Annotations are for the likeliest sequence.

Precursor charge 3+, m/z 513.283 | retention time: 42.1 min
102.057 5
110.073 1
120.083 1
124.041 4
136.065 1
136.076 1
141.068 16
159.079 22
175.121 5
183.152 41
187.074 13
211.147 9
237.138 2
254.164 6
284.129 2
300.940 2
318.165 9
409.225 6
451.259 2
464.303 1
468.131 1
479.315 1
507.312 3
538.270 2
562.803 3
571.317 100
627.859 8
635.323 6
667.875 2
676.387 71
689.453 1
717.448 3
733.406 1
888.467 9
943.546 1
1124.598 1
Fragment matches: {"y1 +R": 175.12, "y3 +SF": 409.23, "y4 +E": 538.27, "y5 +P": 635.32, "y5(2+)": 318.17, "y8 +PGV": 888.47, "y10(2+) +PR": 571.32, "y11(2+) +I": 627.86, "y12(2+) +P": 676.39, "y12(3+)": 451.26, "b2 +GE": 187.07, "b3 +P": 284.13, "y10-17": 1124.60, "y10-17(2+)": 562.80, "y12-17(2+)": 667.88, "a2": 159.08, "internal PI-28": 183.15, "internal PI": 211.15, "internal PR": 254.16, "internal PIPR": 464.30, "internal PRPGV": 507.31, "immonium E": 102.06, "immonium F": 120.08}
Interpretation: GEPIPRPGVPESFR - 99%
PTMs: none
Calculated monoisotopic mass: 1536.8049 Da
Bonds covered: 8 of 13
Neutral mass: 1536.827 Da
Order not fixed by the main ion series: G1-E2, P5-R6, P7-V9, S12-F13

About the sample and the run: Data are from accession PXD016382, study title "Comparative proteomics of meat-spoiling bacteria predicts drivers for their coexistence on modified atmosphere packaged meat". Conditions of this sample: material: bacterial cells; medium: meat simulation medium; time: exponential growth phase. The proteins had been digested by trypsin. Instrument: Q Exactive HF-X; fragmentation: HCD.